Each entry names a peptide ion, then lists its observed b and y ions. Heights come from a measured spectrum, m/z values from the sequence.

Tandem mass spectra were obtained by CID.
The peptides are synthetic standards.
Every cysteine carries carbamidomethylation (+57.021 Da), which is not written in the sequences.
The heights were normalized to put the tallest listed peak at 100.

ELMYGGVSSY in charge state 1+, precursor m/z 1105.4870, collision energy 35
(356.145 | 8) (y(3))
(374.174 | 2) (b(3))
(455.214 | 1) (y(4))
(512.235 | 5) (y(5))
(537.238 | 3) (b(4))
(569.257 | 23) (y(6))
(594.259 | 5) (b(5))
(651.281 | 11) (b(6))
(732.320 | 100) (y(7))
(750.349 | 96) (b(7))
(837.381 | 32) (b(8))
(863.360 | 29) (y(8))
(924.413 | 43) (b(9))

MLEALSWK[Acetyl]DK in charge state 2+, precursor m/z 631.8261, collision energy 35
(245.132 | 18) (b(2))
(262.140 | 6) (y(2))
(374.174 | 15) (b(3))
(409.724 | 1) (y(6)++)
(432.245 | 16) (y(3))
(445.212 | 22) (b(4))
(501.260 | 2) (b(8)++)
(509.764 | 4) (y(8)++)
(558.296 | 35) (b(5))
(566.306 | 5) (y(9)++)
(618.325 | 34) (y(4))
(645.328 | 7) (b(6))
(705.357 | 100) (y(5))
(818.441 | 39) (y(6))
(831.407 | 4) (b(7))
(889.478 | 40) (y(7))
(1001.512 | 9) (b(8))
(1018.520 | 54) (y(8))
(1116.539 | 5) (b(9))
(1131.604 | 4) (y(9))

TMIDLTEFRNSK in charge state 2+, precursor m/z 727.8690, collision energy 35
(233.095 | 13) (b(2))
(234.145 | 5) (y(2))
(346.180 | 6) (b(3))
(348.188 | 6) (y(3))
(441.227 | 4) (y(7)++)
(461.206 | 20) (b(4))
(497.769 | 28) (y(8)++)
(504.289 | 19) (y(4))
(554.279 | 2) (b(9)++)
(555.283 | 29) (y(9)++)
(574.291 | 7) (b(5))
(611.825 | 100) (y(10)++)
(651.357 | 44) (y(5))
(654.816 | 20) (b(11)++)
(675.338 | 7) (b(6))
(677.345 | 13) (y(11)++)
(780.400 | 33) (y(6))
(804.381 | 5) (b(7))
(881.448 | 77) (y(7))
(951.449 | 3) (b(8))
(994.532 | 52) (y(8))
(1107.550 | 12) (b(9))
(1109.559 | 49) (y(9))
(1221.593 | 7) (b(10))
(1222.643 | 28) (y(10))
(1308.625 | 9) (b(11))